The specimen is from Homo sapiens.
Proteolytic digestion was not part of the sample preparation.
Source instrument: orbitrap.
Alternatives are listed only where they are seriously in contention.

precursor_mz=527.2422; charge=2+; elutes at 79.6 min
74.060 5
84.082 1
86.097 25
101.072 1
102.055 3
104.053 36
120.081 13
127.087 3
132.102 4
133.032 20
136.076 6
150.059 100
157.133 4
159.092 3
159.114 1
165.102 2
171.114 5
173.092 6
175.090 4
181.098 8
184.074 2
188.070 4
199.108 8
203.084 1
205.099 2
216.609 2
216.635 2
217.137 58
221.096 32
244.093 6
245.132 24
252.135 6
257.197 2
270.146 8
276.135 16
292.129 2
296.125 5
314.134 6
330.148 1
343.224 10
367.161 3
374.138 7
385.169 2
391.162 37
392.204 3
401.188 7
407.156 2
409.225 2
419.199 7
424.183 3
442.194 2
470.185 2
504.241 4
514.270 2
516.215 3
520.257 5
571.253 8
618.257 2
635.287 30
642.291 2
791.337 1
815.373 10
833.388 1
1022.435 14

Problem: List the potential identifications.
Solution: MIFQDPTAM
Reliability: 99%
Other possibilities: none found

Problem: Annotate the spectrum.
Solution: 74.06 imm(T), 86.10 imm(L/I), 101.07 imm(Q), 104.05 imm(M), 120.08 imm(F), 150.06 y1, 171.11 int. PT-CO, 173.09 int. TA, 181.10 int. PT-H2O, 199.11 int. PT, 203.08 y2-H2O, 217.14 a2, 221.10 y2, 244.09 int. QD, 245.13 b2, 252.14 int. PTA-H2O, 270.15 int. PTA, 276.14 int. FQ, 296.13 int. DPT-H2O, 314.13 int. DPT, 385.17 int. DPTA, 391.16 int. FQD, 392.20 b3, 401.19 y4-H2O, 419.20 y4, 442.19 int. QDPT, 516.22 y5-H2O, 520.26 b4, 618.26 b5-NH3, 635.29 b5, 791.34 y7-H2O, 815.37 b7-H2O, 833.39 b7